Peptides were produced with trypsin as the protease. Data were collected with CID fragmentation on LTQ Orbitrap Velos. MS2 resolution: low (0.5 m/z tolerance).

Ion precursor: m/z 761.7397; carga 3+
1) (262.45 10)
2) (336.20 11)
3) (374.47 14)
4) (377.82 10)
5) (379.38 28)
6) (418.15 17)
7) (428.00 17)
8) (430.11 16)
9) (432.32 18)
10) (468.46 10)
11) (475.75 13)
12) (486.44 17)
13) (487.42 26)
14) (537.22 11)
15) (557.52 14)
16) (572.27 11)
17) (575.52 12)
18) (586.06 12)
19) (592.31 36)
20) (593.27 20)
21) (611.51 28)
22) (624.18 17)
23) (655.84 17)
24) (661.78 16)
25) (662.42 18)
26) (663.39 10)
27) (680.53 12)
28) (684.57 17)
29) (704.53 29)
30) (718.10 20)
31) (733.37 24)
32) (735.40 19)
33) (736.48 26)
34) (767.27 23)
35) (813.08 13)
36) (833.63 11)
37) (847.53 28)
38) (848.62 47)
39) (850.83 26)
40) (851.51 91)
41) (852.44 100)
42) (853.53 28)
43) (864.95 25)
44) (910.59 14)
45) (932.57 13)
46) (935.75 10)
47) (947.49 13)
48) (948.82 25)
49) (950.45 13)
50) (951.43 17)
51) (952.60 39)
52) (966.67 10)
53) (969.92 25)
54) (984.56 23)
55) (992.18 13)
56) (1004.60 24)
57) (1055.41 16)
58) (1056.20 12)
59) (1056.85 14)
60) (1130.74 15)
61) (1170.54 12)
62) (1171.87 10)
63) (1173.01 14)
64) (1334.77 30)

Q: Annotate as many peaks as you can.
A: 851.51 [y6+], 592.31 [y4+], 487.42 [b4+], 432.32 [y3+], 684.57 [a6+], 1055.41 [b17++], 557.52 [y8++], 910.59 [b8+], 374.47 [b3+], 950.45 [y7+], 475.75 [y7++], 932.57 [y7-H2O+], 586.06 [b10++]

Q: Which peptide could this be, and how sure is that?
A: FLLIKPTPFLYVVC(+57.02)C(+57.02)QER
Chance of being right: 0.99

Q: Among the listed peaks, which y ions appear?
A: y3, y4, y6, y7 and y8.

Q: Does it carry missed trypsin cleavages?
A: Missed cleavages: none.